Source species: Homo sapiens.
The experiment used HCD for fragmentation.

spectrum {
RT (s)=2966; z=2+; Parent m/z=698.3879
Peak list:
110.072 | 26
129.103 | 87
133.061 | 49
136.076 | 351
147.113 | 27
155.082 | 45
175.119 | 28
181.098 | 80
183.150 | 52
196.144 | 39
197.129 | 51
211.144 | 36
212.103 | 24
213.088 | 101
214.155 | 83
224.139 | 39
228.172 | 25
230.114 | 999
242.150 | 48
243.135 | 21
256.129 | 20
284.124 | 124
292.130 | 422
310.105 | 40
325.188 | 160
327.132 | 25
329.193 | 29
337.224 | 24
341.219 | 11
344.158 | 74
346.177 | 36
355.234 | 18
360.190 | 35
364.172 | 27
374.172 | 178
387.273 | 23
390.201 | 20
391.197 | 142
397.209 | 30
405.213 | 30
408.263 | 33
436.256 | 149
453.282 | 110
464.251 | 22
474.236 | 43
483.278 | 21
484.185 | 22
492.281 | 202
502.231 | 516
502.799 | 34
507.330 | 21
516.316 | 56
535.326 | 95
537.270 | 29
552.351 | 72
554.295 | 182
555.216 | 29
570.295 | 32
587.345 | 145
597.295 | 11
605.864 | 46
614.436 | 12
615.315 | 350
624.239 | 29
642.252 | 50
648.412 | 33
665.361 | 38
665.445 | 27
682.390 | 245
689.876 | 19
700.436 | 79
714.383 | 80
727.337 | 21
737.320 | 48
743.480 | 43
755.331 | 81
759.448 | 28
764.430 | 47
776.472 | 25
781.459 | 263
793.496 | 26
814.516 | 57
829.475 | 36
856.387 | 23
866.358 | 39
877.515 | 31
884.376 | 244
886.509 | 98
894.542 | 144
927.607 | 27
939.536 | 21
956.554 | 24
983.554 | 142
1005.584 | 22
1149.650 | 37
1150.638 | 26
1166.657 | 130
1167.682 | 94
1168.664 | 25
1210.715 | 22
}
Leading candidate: [Gln->pyro-Glu]-QVYQIVKPLNPN
Posterior probability: 99%
PTMs: cyclisation to pyroglutamate on the N-terminus; Chemical formula: C65H102N16O18; Calculated monoisotopic mass: 1394.7558 Da; Precursor mass error: +3.9 ppm; Backbone bonds with an ion: 9 of 11; Measured neutral mass: 1394.761 Da; Residues whose order the peaks leave open: Q1-Y3
Labelled peaks: 230.11 y2, 502.23 b4, 292.13 YQ internal, 136.08 Imm-Y, 615.32 b5, 781.46 y7, 682.39 y6, 554.30 y5, 374.17 b3, 325.19 PLN internal, 894.54 y8, 391.20 VYQ internal, 1166.66 b10, 453.28 KPLN internal, 213.09 y2-17, 214.16 QI-28 internal, 714.38 b6, 344.16 y3, 183.15 PL-28 internal, 133.06 y1, 242.15 QI internal, 764.43 y7-17, 474.24 a4, 665.36 y6-17, 211.14 PL internal, 346.18 a3, 877.52 y8-17, 405.21 YQI internal, 537.27 y5-17, 327.13 y3-17, 228.17 VK internal, 212.10 y2-18, 1005.58 y9-17, 939.54 b8, 689.88 prec-17^2+, 341.22 QIV internal